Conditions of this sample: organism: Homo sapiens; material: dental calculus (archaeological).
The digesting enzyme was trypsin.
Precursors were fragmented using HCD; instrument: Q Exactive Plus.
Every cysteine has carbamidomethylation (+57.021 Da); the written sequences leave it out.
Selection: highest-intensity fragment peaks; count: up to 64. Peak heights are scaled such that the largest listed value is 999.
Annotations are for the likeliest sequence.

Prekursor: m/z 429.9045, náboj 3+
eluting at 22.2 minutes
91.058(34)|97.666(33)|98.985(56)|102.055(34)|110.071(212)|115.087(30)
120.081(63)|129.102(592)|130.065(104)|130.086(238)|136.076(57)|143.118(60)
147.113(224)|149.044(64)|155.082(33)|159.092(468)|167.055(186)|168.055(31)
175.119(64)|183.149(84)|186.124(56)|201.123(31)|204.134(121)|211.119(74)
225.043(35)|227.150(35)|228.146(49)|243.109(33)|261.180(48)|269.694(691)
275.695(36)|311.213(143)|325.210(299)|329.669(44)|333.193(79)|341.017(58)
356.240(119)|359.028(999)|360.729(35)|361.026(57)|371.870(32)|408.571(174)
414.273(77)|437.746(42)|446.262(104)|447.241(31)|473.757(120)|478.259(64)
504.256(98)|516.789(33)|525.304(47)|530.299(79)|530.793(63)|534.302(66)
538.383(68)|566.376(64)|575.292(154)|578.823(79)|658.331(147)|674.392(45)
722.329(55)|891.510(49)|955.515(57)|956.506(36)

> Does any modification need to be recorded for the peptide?
Yes, the peptide bears oxidation on M6.

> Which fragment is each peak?
147.11 = y1 +K, 333.19 = y2 +W, 504.26 = y4 +GN, 575.29 = y5 +A, 722.33 = y6 +M[Oxidation], 228.15 = b2 +AR, 356.24 = b3 +K, 227.15 = b4++ +P, 566.38 = b5 +I, 955.52 = b9, 478.26 = b9++, 129.10 = y1-H2O, 130.09 = y1-NH3, 658.33 = y6-CH4SO, 211.12 = b2-NH3, 891.51 = b9-CH4SO, 538.38 = a5, 408.57 = precursor-CH4SO+++, 243.11 = AGN internal, 159.09 = immonium W

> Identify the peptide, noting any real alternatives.
ARKPIM[Oxidation]AGNWK - confident

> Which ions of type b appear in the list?
b2, b3, b4, b5 and b9.

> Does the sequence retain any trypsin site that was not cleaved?
Missed cleavages: 1; C-terminal to R2.

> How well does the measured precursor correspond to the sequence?
From the calculated m/z, 429.9045, an error of -0.1 ppm follows.

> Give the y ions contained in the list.
y1, y2, y4, y5 and y6.